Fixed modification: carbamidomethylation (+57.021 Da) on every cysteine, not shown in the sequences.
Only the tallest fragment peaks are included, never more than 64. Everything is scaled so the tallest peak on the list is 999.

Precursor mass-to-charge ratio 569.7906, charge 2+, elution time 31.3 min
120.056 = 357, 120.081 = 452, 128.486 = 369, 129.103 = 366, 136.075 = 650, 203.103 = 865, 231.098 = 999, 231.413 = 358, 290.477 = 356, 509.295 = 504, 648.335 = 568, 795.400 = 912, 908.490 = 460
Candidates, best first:
1. TELFGISESR 90%
Modifications: none
Molecular formula: C49H79N13O18
Calculated mass: 1137.5666 Da
Matched intensity: 59%
Bond coverage: 3 of 9
Measured neutral mass: 1137.567 Da
Ion assignments: 120.081 F immonium, 203.103 a2, 231.098 b2, 648.335 y6, 795.400 y7, 908.490 y8

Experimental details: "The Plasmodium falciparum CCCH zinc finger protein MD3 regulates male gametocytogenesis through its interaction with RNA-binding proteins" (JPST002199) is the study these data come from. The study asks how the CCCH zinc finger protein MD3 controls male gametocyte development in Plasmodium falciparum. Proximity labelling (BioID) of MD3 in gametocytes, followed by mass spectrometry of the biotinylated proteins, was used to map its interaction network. Digestion protease: trypsin. Fragmentation = HCD.